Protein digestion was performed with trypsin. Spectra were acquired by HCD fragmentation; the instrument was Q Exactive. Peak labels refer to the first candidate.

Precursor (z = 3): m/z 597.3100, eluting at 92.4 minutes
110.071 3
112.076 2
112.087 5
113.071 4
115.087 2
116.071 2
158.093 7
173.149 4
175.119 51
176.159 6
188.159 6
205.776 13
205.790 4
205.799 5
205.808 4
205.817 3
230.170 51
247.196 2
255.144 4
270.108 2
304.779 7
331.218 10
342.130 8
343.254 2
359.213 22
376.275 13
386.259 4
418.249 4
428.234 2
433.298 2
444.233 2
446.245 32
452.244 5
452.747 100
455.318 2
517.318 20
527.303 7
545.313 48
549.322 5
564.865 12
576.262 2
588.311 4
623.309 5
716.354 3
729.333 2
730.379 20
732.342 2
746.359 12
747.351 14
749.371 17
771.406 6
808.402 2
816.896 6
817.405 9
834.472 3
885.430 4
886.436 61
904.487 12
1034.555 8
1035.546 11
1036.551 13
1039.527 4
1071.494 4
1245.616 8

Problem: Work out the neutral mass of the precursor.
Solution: 1788.908 Da; that is (m/z − 1.00728) times 3.

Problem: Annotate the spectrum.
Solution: y1 +R = 175.119, y5 = 904.487, y5^2 = 452.747, y8 +PED = 1245.616, y8^2 = 623.309, y10^2 +SV = 716.354, b1 +(+229.16)-E = 359.213, b2 +S = 446.245, b3 +V = 545.313, b5 +PE = 771.406, b6 +D = 886.436, b10^2 = 808.402, y1-NH3 = 158.093, y5-NH3^2 = 444.233, b2-H2O = 428.234, b3-H2O = 527.303, a1 = 331.218, a2 = 418.249, a3 = 517.318, int. PED = 342.130, int. PK(+229.16) = 455.318, int. DPK(+229.16)C(+57.02) = 730.379, imm(R-NH3) = 112.087, cleaved tag = 230.170

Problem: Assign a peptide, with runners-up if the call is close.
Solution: (+229.16)-ESVPEDPK(+229.16)C(+57.02)DR, secure